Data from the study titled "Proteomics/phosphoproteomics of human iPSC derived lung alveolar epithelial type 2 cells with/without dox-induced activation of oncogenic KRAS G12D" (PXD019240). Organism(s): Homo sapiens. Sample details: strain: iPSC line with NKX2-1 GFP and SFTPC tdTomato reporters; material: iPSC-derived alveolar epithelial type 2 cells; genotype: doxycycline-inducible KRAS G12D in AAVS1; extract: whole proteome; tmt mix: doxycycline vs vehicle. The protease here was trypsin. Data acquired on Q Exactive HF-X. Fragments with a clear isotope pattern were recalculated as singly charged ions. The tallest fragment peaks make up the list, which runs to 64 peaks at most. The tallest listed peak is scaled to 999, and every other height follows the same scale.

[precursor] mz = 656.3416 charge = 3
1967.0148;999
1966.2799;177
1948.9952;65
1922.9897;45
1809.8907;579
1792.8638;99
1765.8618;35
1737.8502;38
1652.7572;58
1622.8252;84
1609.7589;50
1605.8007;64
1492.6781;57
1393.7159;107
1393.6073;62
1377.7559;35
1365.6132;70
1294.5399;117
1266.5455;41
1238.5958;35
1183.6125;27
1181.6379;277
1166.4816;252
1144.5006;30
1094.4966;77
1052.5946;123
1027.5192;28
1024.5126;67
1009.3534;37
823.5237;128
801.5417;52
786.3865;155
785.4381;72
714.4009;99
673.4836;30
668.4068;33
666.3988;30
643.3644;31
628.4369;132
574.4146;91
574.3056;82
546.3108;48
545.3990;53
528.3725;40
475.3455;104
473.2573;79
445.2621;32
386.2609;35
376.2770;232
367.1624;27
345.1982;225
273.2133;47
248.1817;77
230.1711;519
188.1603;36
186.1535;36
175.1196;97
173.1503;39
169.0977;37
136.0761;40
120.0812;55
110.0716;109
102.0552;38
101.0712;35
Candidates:
  [TMT6plex]-DQTPDENDQVVVK[TMT6plex] with a sodium ion in place of a proton (+21.982 Da); the site is not settled (prob. 90%)
Protein match: Insulin-like growth factor 2 mRNA-binding protein 3 (IGF2BP3, O00425) | Observed mass: 1966.003 Da
Peak annotations: 376.2770 is y1 | 475.3455 is y2 | 574.4146 is y3 | 673.4836 is y4 | 801.5417 is y5 | 1052.5946 is y7 | 1181.6379 is y8 | 1393.7159 is y10 | 1622.8252 is y12 | 345.1982 is b1 | 473.2573 is b2 | 574.3056 is b3 | 786.3865 is b5 | 1166.4816 is b8 | 1294.5399 is b9 | 1393.6073 is b10 | 1492.6781 is b11 | 1605.8007 is y12-17 | 445.2621 is a2 | 546.3108 is a3 | 1266.5455 is a9 | 1365.6132 is a10 | 1967.0148 is precursor | 101.0712 is imm Q | 102.0552 is imm E | 230.1711 is intact tag